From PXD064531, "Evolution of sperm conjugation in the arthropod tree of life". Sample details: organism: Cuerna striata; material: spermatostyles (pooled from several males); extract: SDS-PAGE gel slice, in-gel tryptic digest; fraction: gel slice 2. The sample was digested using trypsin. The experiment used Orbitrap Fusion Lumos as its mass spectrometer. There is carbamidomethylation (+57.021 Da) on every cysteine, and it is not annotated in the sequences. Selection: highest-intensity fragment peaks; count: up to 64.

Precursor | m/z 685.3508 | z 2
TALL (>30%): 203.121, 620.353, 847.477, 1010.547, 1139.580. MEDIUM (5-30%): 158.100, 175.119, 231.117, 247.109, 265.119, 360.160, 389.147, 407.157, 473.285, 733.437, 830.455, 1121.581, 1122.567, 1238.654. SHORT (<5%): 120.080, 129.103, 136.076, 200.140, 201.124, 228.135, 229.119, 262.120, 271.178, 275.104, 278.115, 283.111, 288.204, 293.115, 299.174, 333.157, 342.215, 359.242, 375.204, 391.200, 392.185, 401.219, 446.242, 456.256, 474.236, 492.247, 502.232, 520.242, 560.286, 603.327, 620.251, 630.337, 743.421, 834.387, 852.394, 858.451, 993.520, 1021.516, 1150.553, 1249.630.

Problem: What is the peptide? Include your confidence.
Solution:
1) MVEYNIFNAIR | confident, 99%

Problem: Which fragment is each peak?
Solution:
1139.580	y9
203.121	a2
1010.547	y8
847.477	y7
620.353	y5
733.437	y6
231.117	b2
360.160	b3
1238.654	y10
175.119	y1
473.285	y4
1121.581	y9-H2O
389.147	internal EYN-H2O
1122.567	y9-NH3
407.157	internal EYN
830.455	y7-NH3
265.119	internal EY-CO
359.242	y3
278.115	internal YN
229.119	internal VE
993.520	y8-NH3
136.076	imm. Y
288.204	y2
333.157	internal FNA
275.104	internal EY-H2O
603.327	y5-NH3
456.256	y4-NH3
293.115	internal EY
201.124	internal VE-CO
200.140	internal NI-CO
228.135	internal NI
262.120	internal FN
520.242	internal EYNI
271.178	y2-NH3
391.200	internal YNI
446.242	internal IFNA
375.204	internal NIF
342.215	y3-NH3
299.174	internal NAI
120.080	imm. F
392.185	internal VEY